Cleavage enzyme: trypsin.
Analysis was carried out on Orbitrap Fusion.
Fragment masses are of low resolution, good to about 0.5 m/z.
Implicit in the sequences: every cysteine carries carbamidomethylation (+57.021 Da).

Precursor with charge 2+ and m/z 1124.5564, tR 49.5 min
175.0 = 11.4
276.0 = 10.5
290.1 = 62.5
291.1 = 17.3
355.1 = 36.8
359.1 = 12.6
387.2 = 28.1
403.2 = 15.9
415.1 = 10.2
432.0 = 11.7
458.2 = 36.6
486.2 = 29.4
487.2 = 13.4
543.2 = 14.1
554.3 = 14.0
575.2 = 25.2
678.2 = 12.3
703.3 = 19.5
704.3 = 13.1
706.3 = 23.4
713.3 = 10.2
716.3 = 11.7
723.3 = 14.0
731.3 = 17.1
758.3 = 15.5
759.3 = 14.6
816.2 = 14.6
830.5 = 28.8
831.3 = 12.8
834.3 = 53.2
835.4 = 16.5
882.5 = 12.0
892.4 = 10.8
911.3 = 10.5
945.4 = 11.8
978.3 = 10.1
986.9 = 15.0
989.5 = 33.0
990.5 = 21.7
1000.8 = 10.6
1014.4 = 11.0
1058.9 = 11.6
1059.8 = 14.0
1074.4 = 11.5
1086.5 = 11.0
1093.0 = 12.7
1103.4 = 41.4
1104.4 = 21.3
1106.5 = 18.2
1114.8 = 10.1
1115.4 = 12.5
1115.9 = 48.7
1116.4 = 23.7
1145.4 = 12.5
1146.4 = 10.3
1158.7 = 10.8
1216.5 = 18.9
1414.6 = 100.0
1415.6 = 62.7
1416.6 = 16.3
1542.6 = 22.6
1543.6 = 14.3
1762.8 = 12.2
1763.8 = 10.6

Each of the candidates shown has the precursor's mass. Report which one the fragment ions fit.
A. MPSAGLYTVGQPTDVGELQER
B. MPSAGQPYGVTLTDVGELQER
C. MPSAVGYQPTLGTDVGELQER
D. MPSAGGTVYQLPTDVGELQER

It is C, MPSAVGYQPTLGTDVGELQER. Ion matches (b and y): 7 for A, 8 for B, 17 for C and 7 for D.

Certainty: near certain, 99%
Peak labels:
* 175.0 = y1
* 359.1 = a4
* 387.2 = b4
* 415.1 = y3-NH3
* 432.0 = y3
* 458.2 = a5
* 486.2 = b5
* 543.2 = b6
* 678.2 = a7
* 706.3 = b7
* 713.3 = y6-H2O
* 731.3 = y6
* 816.2 = b8-H2O
* 830.5 = y7
* 831.3 = y7+i
* 834.3 = b8
* 835.4 = b8+i
* 945.4 = y8
* 1014.4 = b10-H2O
* 1058.9 = y20²⁺
* 1086.5 = y10-NH3
* 1103.4 = y10
* 1104.4 = y10+i
* 1115.9 = precursor-H2O²⁺
* 1145.4 = b11
* 1146.4 = b11+i
* 1216.5 = y11
* 1414.6 = y13
* 1415.6 = y13+i
* 1542.6 = y14
* 1543.6 = y14+i
* 1762.8 = y16
* 1763.8 = y16+i